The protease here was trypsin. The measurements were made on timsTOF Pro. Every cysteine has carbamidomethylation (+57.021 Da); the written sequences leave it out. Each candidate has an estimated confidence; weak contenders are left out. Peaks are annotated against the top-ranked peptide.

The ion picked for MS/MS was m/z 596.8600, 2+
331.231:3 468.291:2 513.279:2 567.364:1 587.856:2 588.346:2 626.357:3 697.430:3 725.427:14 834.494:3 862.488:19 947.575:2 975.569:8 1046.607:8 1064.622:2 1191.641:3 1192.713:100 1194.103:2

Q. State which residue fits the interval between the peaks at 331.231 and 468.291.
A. Gap: 137.060 | Match: histidine (H) | Residue mass: 137.059

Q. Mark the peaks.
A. y3 (331.231), y4 (468.291), y5 (567.364), b4 (513.279), b5 (626.357), b6 (725.427), b7 (862.488), b8 (975.569), b9 (1046.607), a6 (697.430), a7 (834.494), a8 (947.575), precursor-H2O++ (587.856), precursor-NH3++ (588.346), precursor (1192.713)

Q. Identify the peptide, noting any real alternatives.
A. RINELVHLAK, confident, 99%

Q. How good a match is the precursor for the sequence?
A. The calculated m/z comes out at 596.8617, for an error of -2.8 ppm.

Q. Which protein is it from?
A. Ferritin (Amuc_1703, B2UM77), residues 95 to 104.

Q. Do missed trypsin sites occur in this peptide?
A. 1, on the C-terminal side of R1.